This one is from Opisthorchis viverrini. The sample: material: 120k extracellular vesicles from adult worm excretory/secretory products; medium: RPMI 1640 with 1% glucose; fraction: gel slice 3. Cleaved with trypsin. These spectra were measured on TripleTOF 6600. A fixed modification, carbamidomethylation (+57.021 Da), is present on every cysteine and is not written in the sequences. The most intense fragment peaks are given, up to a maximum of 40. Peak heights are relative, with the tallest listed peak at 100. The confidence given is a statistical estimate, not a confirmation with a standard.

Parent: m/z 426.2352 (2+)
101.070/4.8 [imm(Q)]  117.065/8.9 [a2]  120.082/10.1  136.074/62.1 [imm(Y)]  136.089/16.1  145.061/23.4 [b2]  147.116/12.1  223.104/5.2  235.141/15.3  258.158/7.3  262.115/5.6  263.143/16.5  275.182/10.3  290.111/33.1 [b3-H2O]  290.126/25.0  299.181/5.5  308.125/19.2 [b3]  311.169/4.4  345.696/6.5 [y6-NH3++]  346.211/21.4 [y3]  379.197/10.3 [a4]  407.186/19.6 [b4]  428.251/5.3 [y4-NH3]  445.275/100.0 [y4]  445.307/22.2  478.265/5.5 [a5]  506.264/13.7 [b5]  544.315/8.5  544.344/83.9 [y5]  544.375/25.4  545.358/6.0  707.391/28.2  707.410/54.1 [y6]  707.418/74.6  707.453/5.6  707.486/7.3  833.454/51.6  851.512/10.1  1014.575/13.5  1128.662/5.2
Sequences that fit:
- GSYVVAQK: 90%
Organism: Opisthorchis viverrini; Precursor neutral mass: 850.456 Da; Residues whose order the peaks leave open: G1-S2, A6-K8